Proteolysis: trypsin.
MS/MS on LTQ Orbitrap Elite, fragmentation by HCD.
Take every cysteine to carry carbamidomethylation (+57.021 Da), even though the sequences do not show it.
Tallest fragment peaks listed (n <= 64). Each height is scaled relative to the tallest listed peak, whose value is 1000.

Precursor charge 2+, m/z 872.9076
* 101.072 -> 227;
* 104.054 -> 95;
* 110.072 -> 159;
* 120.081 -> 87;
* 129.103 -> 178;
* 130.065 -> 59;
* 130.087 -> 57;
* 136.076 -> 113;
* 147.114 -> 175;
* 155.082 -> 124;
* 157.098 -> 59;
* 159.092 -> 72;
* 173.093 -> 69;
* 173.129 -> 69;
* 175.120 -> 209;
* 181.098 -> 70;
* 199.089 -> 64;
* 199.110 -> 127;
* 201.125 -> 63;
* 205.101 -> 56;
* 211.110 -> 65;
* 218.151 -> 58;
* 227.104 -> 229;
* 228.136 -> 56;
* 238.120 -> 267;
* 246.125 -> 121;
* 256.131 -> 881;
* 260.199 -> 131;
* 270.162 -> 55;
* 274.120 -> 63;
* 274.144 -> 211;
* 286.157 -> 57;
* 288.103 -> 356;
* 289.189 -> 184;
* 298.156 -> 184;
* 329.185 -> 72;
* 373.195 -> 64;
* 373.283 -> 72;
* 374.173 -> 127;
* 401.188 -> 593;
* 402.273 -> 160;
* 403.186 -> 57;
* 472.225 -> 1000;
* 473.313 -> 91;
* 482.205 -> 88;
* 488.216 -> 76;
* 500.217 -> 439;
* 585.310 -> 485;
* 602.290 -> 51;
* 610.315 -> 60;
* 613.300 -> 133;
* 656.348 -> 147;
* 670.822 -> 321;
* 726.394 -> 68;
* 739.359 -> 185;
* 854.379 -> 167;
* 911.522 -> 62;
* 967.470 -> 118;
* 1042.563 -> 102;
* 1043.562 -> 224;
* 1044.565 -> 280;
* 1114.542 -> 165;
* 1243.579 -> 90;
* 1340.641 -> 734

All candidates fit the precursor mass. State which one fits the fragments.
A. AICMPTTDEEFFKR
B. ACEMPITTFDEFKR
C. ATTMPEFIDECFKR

C; ATTMPEFIDECFKR. Matched b and y ion counts: 2 for A, 1 for B and 11 for C.

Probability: 99%
Annotated peaks: 104.054 -> Imm-M | 120.081 -> Imm-F | 155.082 -> b(2)-H2O | 173.093 -> b(2) | 175.120 -> y(1) | 256.131 -> b(3)-H2O | 274.144 -> b(3) | 374.173 -> int. PEF | 610.315 -> y(4) | 670.822 -> y(10)++ | 739.359 -> y(5) | 854.379 -> y(6) | 967.470 -> y(7) | 1114.542 -> y(8) | 1243.579 -> y(9) | 1340.641 -> y(10)